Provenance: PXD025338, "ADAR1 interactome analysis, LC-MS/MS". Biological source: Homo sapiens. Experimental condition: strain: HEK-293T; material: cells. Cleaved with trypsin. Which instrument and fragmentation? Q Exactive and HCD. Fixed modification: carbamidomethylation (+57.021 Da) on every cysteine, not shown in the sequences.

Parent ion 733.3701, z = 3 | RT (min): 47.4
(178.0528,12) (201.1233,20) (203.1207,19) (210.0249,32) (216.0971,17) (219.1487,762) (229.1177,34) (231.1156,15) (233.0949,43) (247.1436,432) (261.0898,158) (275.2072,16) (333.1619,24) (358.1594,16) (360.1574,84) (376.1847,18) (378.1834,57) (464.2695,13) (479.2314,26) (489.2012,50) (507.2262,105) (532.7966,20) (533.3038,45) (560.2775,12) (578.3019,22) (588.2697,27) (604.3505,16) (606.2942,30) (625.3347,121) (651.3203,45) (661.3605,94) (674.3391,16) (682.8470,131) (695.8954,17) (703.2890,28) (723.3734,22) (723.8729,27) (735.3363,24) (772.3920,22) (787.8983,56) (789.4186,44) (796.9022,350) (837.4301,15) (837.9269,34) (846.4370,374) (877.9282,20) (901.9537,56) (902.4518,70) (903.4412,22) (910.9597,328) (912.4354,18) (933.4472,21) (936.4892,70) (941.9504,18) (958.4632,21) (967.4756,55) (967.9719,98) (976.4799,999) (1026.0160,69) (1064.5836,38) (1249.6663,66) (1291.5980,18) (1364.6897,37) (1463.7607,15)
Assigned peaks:
  275.2072 y2 +KK
  533.3038 y5 +GSN
  661.3605 y7 +GA
  789.4186 y8 +Q
  936.4892 y9 +F
  1064.5836 y10 +K
  532.7966 y10 2+
  1249.6663 y12 +GQ
  625.3347 y12 2+
  1364.6897 y13 +D
  682.8470 y13 2+
  1463.7607 y14 +V
  796.9022 y15 2+ +E
  846.4370 y16 2+ +V
  910.9597 y17 2+ +E
  976.4799 y18 2+ +M
  651.3203 y18 3+
  1026.0160 y19 2+ +V
  247.1436 b2 +FV
  378.1834 b3 +M
  507.2262 b4 +E
  606.2942 b5 +V
  735.3363 b6 +E
  772.3920 y8-NH3
  674.3391 y13-NH3 2+
  723.3734 y14-H2O 2+
  723.8729 y14-NH3 2+
  787.8983 y15-H2O 2+
  837.4301 y16-H2O 2+
  837.9269 y16-NH3 2+
  901.9537 y17-H2O 2+
  902.4518 y17-NH3 2+
  967.4756 y18-H2O 2+
  967.9719 y18-NH3 2+
  219.1487 a2
  479.2314 a4
  578.3019 a5
  201.1233 int EV-CO
  203.1207 int VM-CO
  216.0971 int AGS
  229.1177 int EV
  231.1156 int VM
  233.0949 int ME-CO
  261.0898 int ME
  358.1594 int EVE
  360.1574 int VME
  489.2012 int MEVE
Hits:
- FVMEVEVDGQKFQGAGSNKK - very high, 99%
Mods: none; Elemental formula: C96H152N26O31S; Share of listed intensity explained: 94%; Cleavages seen: 14 of 19; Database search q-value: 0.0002; Source protein: Interleukin enhancer-binding factor 3 (ILF3, Q12906); Residues: 555-574; Organism: Homo sapiens; Precursor neutral mass: 2197.088 Da; Residues the ladder does not order: G9-Q10, G14-A15, G16-N18